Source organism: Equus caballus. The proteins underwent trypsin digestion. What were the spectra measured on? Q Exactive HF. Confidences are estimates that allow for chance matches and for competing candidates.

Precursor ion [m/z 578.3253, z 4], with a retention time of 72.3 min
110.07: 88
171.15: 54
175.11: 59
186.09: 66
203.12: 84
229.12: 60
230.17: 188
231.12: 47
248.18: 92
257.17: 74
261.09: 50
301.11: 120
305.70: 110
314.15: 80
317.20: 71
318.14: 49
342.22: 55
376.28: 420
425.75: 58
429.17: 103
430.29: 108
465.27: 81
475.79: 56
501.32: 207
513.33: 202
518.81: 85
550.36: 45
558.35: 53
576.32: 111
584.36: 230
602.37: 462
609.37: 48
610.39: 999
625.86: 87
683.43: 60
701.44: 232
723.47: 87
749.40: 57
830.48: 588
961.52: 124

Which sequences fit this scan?
(tmt)-SIATVEMVVDGQQLPHK(tmt) (high)

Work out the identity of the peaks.
110.07 (imm(H)) | 186.09 (GQ internal) | 203.12 (MV-CO internal) | 229.12 (VE internal) | 230.17 (intact tag) | 231.12 (MV internal) | 257.17 (y2 2+) | 261.09 (EM internal) | 301.11 (DGQ internal) | 305.70 (y3 2+) | 314.15 (GQQ internal) | 317.20 (b1) | 376.28 (y1) | 429.17 (DGQQ internal) | 430.29 (b2) | 501.32 (b3) | 513.33 (y2) | 518.81 (y7 2+) | 576.32 (y8 2+) | 584.36 (b4-H2O) | 602.37 (b4) | 610.39 (y3) | 625.86 (y9 2+) | 683.43 (b5-H2O) | 701.44 (b5) | 723.47 (y4) | 830.48 (b6) | 961.52 (b7)

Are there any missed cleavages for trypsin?
No missed cleavages.

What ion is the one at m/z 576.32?
m/z 576.32 is y8 2+: the last 8 residues (DGQQLPHK), charge 2+.

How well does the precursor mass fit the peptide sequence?
The expected m/z is 578.3278, making the error -4.2 ppm.